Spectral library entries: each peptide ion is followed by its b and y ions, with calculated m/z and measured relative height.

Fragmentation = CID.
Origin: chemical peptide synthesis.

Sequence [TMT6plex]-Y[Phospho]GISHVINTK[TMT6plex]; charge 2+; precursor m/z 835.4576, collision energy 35
376.2757; 2700 (y1)
470.7925; 900 (y6++)
473.1999; 1000 (b1)
477.3234; 2100 (y2)
483.7360; 300 (b6++)
530.2213; 800 (b2)
540.2780; 200 (b7++)
570.8505; 100 (y8++)
591.3663; 4800 (y3)
597.2995; 100 (b8++)
599.3613; 100 (y9++)
643.3054; 3201 (b3)
704.4504; 6001 (y4)
730.3374; 1300 (b4)
803.5188; 10000 (y5)
867.3964; 1300 (b5)
940.5778; 2200 (y6)
966.4647; 3101 (b6)
1027.6097; 3000 (y7)
1079.5488; 3000 (b7)
1140.6938; 300 (y8)
1193.5918; 1899 (b8)
1197.7153; 1600 (y9)
1294.6394; 200 (b9)

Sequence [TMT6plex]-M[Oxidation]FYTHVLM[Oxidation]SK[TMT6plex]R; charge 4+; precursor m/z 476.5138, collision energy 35
372.5567; 800 (y7+++)
406.2393; 300 (y8+++)
440.2678; 1200 (y5++)
460.5938; 10000 (y9+++)
463.2256; 300 (b5++)
489.8020; 1300 (y6++)
512.7598; 200 (b6++)
524.2740; 300 (b2)
558.3315; 1300 (y7++)
576.9788; 400 (b10+++)
608.8553; 600 (y8++)
687.3373; 100 (b3)
788.3850; 200 (b4)

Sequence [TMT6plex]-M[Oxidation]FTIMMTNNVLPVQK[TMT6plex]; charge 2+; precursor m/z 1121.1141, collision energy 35
376.2757; 1000 (y1)
377.2056; 400 (b1)
504.3343; 1200 (y2)
524.2740; 200 (b2)
603.4027; 300 (y3)
625.3217; 500 (b3)
700.4555; 10000 (y4)
738.4058; 800 (b4)
813.5396; 3000 (y5)
859.4808; 200 (y13++)
869.4462; 1400 (b5)
912.6080; 700 (y6)
933.0150; 100 (y14++)
1000.4868; 1200 (b6)
1026.6509; 1300 (y7)
1101.5344; 500 (b7)
1140.6938; 700 (y8)
1215.5774; 400 (b8)
1241.7415; 1600 (y9)
1329.6202; 500 (b9)
1372.7820; 900 (y10)
1428.6887; 1600 (b10)
1503.8225; 1400 (y11)
1541.7727; 2800 (b11)
1616.9065; 300 (y12)
1717.9542; 200 (y13)
1737.8939; 100 (b13)
1865.0226; 200 (y14)
1865.9525; 400 (b14)

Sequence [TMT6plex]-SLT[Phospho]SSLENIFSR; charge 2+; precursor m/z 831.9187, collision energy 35
317.2022; 600 (b1)
409.2194; 600 (y3)
430.2863; 900 (b2)
522.3035; 600 (y4)
611.3003; 500 (b3)
617.2792; 200 (y10++)
636.3464; 2700 (y5)
673.8212; 400 (y11++)
698.3323; 200 (b4)
765.3890; 3799 (y6)
785.3644; 900 (b5)
878.4730; 900 (y7)
898.4484; 200 (b6)
965.5051; 1500 (y8)
1027.4910; 1200 (b7)
1052.5371; 10000 (y9)
1141.5339; 400 (b8)
1233.5511; 200 (y10)
1254.6180; 500 (b9)
1401.6864; 200 (b10)
1488.7185; 100 (b11)

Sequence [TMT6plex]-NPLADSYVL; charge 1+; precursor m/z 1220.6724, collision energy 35
344.2131; 300 (b1)
441.2659; 300 (b2)
554.3500; 900 (b3)
625.3871; 1100 (b4)
740.4140; 5698 (b5)
827.4460; 2200 (b6)
877.4666; 900 (y8)
990.5094; 5498 (b7)
1089.5778; 10000 (b8)

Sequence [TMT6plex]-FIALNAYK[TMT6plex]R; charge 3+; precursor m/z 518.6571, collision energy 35
175.1190; 1300 (y1)
266.6920; 200 (y2++)
348.2237; 600 (y3++)
377.2386; 2600 (b1)
383.7423; 2000 (y4++)
440.7637; 800 (y5++)
490.3227; 3501 (b2)
497.3058; 2300 (y6++)
532.8243; 3401 (y7++)
561.3598; 7900 (b3)
589.3664; 7798 (y8++)
674.4438; 4600 (b4)
690.4262; 10000 (b8++)
695.4402; 500 (y3)
766.4773; 300 (y4)
788.4868; 2200 (b5)
859.5239; 1600 (b6)
880.5202; 700 (y5)
993.6043; 400 (y6)
1022.5872; 600 (b7)
1064.6414; 300 (y7)

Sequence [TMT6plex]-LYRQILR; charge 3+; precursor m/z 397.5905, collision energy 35
175.1190; 5400 (y1)
288.2030; 4600 (y2)
331.7130; 9600 (b3++)
343.2543; 5498 (b1)
401.2871; 3301 (y3)
424.7587; 1300 (y6++)
452.2843; 8101 (b5++)
506.3176; 4299 (b2)
508.8264; 10000 (b6++)
529.3456; 6099 (y4)
662.4187; 800 (b3)
903.5613; 400 (b5)

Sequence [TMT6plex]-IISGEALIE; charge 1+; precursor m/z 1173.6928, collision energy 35
343.2543; 200 (b1)
456.3383; 700 (b2)
543.3704; 600 (b3)
600.3918; 300 (b4)
729.4344; 2600 (b5)
800.4716; 4500 (b6)
831.4458; 200 (y8)
913.5556; 9600 (b7)
1026.6396; 10000 (b8)

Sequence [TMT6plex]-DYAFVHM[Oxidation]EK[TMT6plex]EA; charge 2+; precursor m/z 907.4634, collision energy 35
345.1971; 10000 (b1)
508.2605; 1936 (b2)
576.3555; 2581 (y3)
579.2976; 2581 (b3)
705.3980; 1936 (y4)
726.3660; 5483 (b4)
735.3685; 2258 (y10++)
798.4183; 3872 (b9++)
825.4344; 8389 (b5)
852.4334; 2258 (y5)
862.9396; 8389 (b10++)
962.4933; 2581 (b6)
989.4924; 4194 (y6)
1088.5608; 1613 (y7)
1109.5287; 968 (b7)
1235.6292; 1613 (y8)
1238.5713; 1290 (b8)
1306.6663; 968 (y9)
1469.7296; 1613 (y10)
1595.8292; 968 (b9)

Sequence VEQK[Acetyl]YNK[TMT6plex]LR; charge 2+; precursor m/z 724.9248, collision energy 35
229.1183; 200 (b2)
288.2030; 300 (y2)
345.6765; 500 (b5++)
357.1768; 300 (b3)
380.2556; 200 (y4++)
402.6980; 400 (b6++)
461.7872; 500 (y5++)
527.2824; 600 (b4)
546.8400; 1000 (y6++)
581.3269; 600 (b7++)
610.8693; 10000 (y7++)
637.8690; 500 (b8++)
645.4609; 1500 (y3)
675.3906; 3701 (y8++)
690.3457; 800 (b5)
759.5038; 1700 (y4)
804.3887; 200 (b6)
922.5671; 2400 (y5)
1092.6727; 1300 (y6)
1161.6465; 1100 (b7)
1220.7313; 1100 (y7)
1274.7306; 2100 (b8)

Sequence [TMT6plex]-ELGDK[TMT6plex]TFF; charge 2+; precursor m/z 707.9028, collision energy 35
313.1547; 200 (y2)
359.2128; 1700 (b1)
386.2338; 100 (y4++)
414.2024; 200 (y3)
443.7472; 100 (y5++)
472.2969; 1100 (b2)
501.3052; 1100 (b5++)
528.8000; 200 (y7++)
529.3184; 1000 (b3)
551.8290; 2200 (b6++)
625.3633; 10000 (b7++)
644.3453; 6699 (b4)
771.4603; 6401 (y4)
886.4872; 400 (y5)
943.5087; 1600 (y6)
1001.6031; 100 (b5)
1056.5928; 1899 (y7)
1102.6509; 100 (b6)

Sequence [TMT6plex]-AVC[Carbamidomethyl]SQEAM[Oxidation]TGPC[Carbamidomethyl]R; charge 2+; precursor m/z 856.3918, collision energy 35
301.2073; 3201 (b1)
400.2757; 5098 (b2)
432.2024; 1700 (y3)
469.1969; 500 (y8++)
489.2238; 4299 (y4)
560.3064; 2700 (b3)
590.2715; 2500 (y5)
647.3384; 1500 (b4)
656.7576; 1200 (y11++)
737.3069; 1400 (y6)
775.3970; 2800 (b5)
808.3440; 7998 (y7)
904.4396; 10000 (b6)
937.3866; 2700 (y8)
975.4767; 6401 (b7)
1065.4452; 1400 (y9)
1122.5121; 3401 (b8)
1152.4772; 2600 (y10)
1223.5598; 2900 (b9)
1280.5813; 2500 (b10)
1312.5078; 4399 (y11)
1411.5763; 2500 (y12)
1537.6647; 1400 (b12)

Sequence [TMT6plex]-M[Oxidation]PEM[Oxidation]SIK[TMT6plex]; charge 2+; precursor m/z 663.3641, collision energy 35
376.2757; 3333 (y1)
377.2056; 7778 (b1)
603.3010; 1111 (b3)
723.4272; 1111 (y4)
949.5226; 10000 (y6)
950.4525; 4443 (b6)

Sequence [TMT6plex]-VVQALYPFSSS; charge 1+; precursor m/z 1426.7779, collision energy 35
428.3070; 400 (b2)
524.2351; 200 (y5)
556.3656; 1700 (b3)
627.4027; 3000 (b4)
687.2985; 200 (y6)
740.4868; 5801 (b5)
903.5501; 10000 (b6)
999.4782; 100 (y9)
1000.6029; 200 (b7)
1098.5466; 100 (y10)
1147.6713; 1000 (b8)
1234.7034; 1000 (b9)
1321.7354; 1700 (b10)